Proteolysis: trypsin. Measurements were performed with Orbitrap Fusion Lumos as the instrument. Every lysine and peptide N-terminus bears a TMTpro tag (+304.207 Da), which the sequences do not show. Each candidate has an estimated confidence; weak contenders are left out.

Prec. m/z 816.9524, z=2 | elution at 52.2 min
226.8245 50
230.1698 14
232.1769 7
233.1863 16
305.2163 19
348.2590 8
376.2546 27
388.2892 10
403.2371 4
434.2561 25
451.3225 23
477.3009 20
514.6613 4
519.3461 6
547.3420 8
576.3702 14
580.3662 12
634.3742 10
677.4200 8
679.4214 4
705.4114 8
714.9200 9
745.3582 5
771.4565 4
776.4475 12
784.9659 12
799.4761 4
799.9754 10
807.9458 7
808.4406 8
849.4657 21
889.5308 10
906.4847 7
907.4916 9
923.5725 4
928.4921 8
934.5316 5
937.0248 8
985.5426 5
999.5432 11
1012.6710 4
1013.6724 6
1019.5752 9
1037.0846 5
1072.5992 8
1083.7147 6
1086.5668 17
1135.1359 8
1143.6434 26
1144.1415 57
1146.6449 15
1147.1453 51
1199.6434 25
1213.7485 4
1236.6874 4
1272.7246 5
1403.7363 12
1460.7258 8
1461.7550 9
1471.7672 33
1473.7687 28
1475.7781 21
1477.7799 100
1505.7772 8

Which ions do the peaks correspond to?
928.4921: y(8)
999.5432: y(9)
1086.5668: y(10)
1199.6434: y(11)
434.2561: b(1)
547.3420: b(2)
634.3742: b(3)
705.4114: b(4)
776.4475: b(5)
889.5308: b(6)
519.3461: a(2)
677.4200: a(4)
807.9458: parent-H2O²⁺
808.4406: parent-NH3²⁺
305.2163: intact tag

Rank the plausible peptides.
ELSAALNQQAQR
Conf.: high
Next best: nothing close